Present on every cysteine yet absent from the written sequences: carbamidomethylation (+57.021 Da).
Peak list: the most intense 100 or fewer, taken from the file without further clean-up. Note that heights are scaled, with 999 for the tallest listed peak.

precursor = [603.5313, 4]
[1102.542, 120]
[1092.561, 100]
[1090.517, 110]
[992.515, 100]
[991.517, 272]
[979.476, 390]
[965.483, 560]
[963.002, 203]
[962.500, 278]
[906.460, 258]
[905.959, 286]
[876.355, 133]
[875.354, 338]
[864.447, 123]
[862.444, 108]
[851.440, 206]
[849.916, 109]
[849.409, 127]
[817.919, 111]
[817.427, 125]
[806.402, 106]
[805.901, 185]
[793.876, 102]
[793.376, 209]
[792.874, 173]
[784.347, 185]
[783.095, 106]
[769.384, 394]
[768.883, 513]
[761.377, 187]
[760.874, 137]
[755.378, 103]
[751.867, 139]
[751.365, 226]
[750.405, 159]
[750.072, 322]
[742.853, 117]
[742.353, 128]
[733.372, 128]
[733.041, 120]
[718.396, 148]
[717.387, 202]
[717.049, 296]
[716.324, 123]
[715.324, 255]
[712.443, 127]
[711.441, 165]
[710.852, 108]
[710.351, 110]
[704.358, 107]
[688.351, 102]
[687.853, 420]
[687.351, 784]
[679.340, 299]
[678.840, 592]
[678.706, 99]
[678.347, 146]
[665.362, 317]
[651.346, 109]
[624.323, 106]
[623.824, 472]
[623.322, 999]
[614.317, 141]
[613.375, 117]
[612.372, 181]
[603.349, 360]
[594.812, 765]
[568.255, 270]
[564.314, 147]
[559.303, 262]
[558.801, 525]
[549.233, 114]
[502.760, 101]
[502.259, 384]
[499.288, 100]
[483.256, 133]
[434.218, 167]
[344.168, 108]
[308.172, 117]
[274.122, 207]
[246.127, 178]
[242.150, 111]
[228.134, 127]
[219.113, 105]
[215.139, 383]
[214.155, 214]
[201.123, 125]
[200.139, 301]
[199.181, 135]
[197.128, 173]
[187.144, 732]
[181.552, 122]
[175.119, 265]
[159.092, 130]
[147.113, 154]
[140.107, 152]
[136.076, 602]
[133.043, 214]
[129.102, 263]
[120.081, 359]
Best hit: VAHMEFCYQELCQLAAERR [near certain, 99%]
Monoisotopic mass: 2410.0980 Da
Error: -0.8 ppm
Share of listed intensity explained: 39%
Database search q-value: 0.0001
Taxon: Homo sapiens
Order not fixed by the main ion series: V1-H3, M4-E5, C12-R18
Peaks accounted for:
623.32: y10++
687.35: y11++
136.08: Imm-Y
678.84: y11-NH3++
558.80: y9++
768.88: y12++
623.82: y10++ isotope
687.85: y11++ isotope
769.38: y12++ isotope
502.26: y8++
120.08: Imm-F
875.35: b7
679.34: y11-NH3++ isotope
568.26: b5
175.12: y1
559.30: y9++ isotope
715.32: b6
133.04: Imm-C(cam)
678.35: y11-H2O++
614.32: y10-H2O++
876.36: b7 isotope
716.32: b6 isotope
308.17: b3
624.32: y10++ 2nd isotope
688.35: y11++ 2nd isotope
502.76: y8++ isotope

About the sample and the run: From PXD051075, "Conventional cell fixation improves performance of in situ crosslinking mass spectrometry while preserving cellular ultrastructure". Species listed for the study: Escherichia coli and Homo sapiens. Conditions of this sample: strain: A549; material: cells; treatment: 4% formaldehyde fixation; dose: 1 mM labeling reagent; time: 30 min labeling; medium: Ham's F-12K with 10% FBS. The protease used was trypsin. The mass spectrometer used was Orbitrap Eclipse, with HCD as the fragmentation method.